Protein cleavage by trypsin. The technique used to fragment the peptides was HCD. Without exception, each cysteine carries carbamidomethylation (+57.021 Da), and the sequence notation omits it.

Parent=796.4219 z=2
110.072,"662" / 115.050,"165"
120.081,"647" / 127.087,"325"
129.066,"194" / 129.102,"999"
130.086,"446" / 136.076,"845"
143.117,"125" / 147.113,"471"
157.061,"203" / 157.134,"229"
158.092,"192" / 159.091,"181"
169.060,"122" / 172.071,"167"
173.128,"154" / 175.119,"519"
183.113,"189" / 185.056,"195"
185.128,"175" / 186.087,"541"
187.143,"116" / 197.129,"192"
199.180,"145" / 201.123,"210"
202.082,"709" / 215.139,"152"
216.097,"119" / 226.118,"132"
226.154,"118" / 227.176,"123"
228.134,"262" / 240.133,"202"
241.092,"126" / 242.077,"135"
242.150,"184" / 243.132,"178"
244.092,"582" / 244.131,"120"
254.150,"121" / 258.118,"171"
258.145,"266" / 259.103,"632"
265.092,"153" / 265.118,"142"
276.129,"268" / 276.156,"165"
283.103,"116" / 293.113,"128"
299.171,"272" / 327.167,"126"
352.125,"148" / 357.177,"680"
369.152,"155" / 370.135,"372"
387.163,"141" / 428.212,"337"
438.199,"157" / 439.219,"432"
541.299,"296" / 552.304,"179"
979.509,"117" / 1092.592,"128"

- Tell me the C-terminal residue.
  That is lysine (K).

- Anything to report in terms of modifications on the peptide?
  Modifications to report: none.

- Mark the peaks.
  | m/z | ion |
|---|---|
| 147.113 | y1 +K |
| 276.156 | y2 +E |
| 439.219 | y3 +Y |
| 552.304 | y4 +I |
| 979.509 | y8 |
| 1092.592 | y9 +L |
| 202.082 | b2 +SN |
| 259.103 | b3 +G |
| 387.163 | b4 +Q |
| 129.102 | y1-H2O |
| 130.086 | y1-NH3 |
| 258.145 | y2-H2O |
| 185.056 | b2-NH3 |
| 241.092 | b3-H2O |
| 242.077 | b3-NH3 |
| 369.152 | b4-H2O |
| 370.135 | b4-NH3 |
| 299.171 | int GQI |
| 357.177 | int INE |
| 428.212 | int AINE |
| 136.076 | imm. Y |

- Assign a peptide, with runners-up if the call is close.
  SNGQILAINEIYEK (prob. 0.99)

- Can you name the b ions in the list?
  b2, b3 and b4.

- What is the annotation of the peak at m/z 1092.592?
  The signal at m/z 1092.592 is annotated y9: the last 9 residues (LAINEIYEK), charge 1+.